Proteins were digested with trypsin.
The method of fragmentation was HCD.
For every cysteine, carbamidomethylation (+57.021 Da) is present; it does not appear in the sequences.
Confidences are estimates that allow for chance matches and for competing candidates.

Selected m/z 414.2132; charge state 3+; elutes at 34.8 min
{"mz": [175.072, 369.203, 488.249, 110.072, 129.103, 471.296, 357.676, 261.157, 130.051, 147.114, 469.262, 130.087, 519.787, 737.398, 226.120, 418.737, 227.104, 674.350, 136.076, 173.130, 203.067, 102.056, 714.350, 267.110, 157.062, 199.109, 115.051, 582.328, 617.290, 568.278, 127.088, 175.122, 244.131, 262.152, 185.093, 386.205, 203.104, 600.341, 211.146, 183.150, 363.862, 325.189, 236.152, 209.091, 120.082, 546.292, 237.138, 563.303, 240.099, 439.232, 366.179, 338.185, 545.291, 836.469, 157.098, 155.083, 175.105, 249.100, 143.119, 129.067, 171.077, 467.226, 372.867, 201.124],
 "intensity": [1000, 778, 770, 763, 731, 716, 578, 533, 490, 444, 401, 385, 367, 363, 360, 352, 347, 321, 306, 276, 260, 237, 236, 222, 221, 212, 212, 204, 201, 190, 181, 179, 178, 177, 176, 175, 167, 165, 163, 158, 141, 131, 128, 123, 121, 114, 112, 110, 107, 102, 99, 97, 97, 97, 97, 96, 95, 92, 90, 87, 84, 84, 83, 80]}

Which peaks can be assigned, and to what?
102.056 [immonium E], 110.072 [immonium H], 129.103 [y(1)-H2O], 130.087 [y(1)-NH3], 147.114 [y(1)], 173.130 [internal-TV-CO], 175.072 [a(2)], 183.150 [internal-PI-CO], 185.093 [internal-TT-H2O], 199.109 [internal-EP-CO], 201.124 [internal-TV], 203.067 [b(2)], 203.104 [internal-TT], 211.146 [internal-PI], 227.104 [internal-EP], 236.152 [y(4)(2+)], 237.138 [internal-VH], 244.131 [y(2)-NH3], 249.100 [internal-HE-H2O], 261.157 [y(2)], 267.110 [internal-HE], 325.189 [internal-PIN], 338.185 [internal-TVH], 366.179 [internal-VHE], 369.203 [y(6)(2+)], 418.737 [y(7)(2+)], 439.232 [internal-TTVH], 467.226 [internal-TVHE], 469.262 [y(8)(2+)], 471.296 [y(4)], 519.787 [y(9)(2+)], 563.303 [y(10)(2+)], 582.328 [y(5)-H2O], 600.341 [y(5)], 737.398 [y(6)], 836.469 [y(7)]

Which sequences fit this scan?
DSTTVHEPINK (confidence 99%)

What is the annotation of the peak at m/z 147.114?
m/z: 147.114 | Ion: y(1) | Description: the last residue (K), charge 1+

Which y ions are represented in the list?
y1, y2, y4, y5, y6, y7, y8, y9 and y10.